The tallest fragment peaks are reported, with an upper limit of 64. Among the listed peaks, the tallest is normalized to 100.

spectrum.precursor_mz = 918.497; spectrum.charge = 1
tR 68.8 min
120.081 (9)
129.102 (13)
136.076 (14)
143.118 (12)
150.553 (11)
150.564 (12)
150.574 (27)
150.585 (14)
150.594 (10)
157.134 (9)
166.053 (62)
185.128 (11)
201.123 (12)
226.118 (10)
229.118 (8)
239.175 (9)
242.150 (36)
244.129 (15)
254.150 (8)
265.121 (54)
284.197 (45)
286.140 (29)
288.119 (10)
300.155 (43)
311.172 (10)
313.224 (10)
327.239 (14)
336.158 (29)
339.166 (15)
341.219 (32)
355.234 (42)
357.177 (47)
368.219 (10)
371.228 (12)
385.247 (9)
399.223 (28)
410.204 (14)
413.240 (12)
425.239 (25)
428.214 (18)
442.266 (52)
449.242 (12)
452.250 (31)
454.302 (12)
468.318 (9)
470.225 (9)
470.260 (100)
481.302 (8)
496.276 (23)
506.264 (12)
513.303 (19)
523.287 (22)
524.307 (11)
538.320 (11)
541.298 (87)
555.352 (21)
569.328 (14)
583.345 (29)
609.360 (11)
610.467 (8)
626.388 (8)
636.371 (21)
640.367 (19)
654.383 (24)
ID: IADLGLAVM(+15.99)
Confidence in the match: 99%
Modifications: oxidation on M9
Formula: C40H71N9O13S
Explained intensity: 59%
Cleavages seen: 7 of 8
Order not fixed by the main ion series: I1-A2
Peak assignments: 166.053 is y1 | 265.121 is y2 | 336.158 is y3 | 449.242 is y4 | 506.264 is y5 | 185.128 is b2 | 300.155 is b3 | 413.240 is b4 | 470.260 is b5 | 583.345 is b6 | 654.383 is b7 | 201.123 is y2-CH4SO | 452.250 is b5-H2O | 636.371 is b7-H2O | 157.134 is a2 | 385.247 is a4 | 442.266 is a5 | 555.352 is a6 | 626.388 is a7 | 242.150 is internal GLA | 284.197 is internal LGL | 286.140 is internal DLG | 341.219 is internal GLAV | 355.234 is internal LGLA | 357.177 is internal ADLG | 399.223 is internal DLGL

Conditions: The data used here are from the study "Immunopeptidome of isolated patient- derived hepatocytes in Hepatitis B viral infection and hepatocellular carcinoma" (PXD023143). Taxon: Homo sapiens. Sample conditions: extract: HLA-I bound peptides (immunoprecipitation). Data were acquired on peptides that had not been treated with a protease. These are HCD spectra acquired on Orbitrap Fusion Lumos.